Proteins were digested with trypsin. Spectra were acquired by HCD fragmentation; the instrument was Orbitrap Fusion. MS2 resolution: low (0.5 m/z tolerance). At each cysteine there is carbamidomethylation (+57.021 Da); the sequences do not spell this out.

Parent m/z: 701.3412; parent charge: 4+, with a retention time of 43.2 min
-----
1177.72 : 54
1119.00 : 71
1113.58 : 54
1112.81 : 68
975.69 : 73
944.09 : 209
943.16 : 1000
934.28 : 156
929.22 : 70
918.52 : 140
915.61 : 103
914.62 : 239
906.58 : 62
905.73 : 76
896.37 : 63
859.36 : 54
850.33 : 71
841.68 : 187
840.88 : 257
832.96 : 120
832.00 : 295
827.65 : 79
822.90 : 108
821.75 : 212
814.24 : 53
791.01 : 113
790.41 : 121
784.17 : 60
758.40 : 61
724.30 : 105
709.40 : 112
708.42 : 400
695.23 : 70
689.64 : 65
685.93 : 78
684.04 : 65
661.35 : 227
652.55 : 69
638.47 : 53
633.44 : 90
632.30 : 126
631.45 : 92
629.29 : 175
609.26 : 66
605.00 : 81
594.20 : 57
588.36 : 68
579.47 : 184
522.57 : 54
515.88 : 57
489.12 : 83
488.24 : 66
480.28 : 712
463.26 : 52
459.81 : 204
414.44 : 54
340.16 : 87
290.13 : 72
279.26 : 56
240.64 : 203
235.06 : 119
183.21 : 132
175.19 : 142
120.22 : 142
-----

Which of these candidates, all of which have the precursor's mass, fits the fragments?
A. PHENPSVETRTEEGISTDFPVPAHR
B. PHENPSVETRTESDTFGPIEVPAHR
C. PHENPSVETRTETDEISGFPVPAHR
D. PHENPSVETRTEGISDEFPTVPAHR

It's B: PHENPSVETRTESDTFGPIEVPAHR. Matched b and y ions stand at 14 for A, 24 for B, 14 for C and 13 for D.

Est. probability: 99%
Peaks accounted for:
imm(F) 120.22
y1 175.19
b2 235.06
y4++ 240.64
y5++ 290.13
y8++ 459.81
y4-NH3 463.26
y4 480.28
b13+++ 489.12
y5 579.47
y16+++ 605.00
b17+++ 629.29
b12++ 689.64
y6 708.42
y6 isotope 709.40
b14++ 790.41
b15-H2O++ 832.00
b15++ 840.88
b16++ 914.62
y8 918.52
b17++ 943.16
y9 975.69
b20++ 1112.81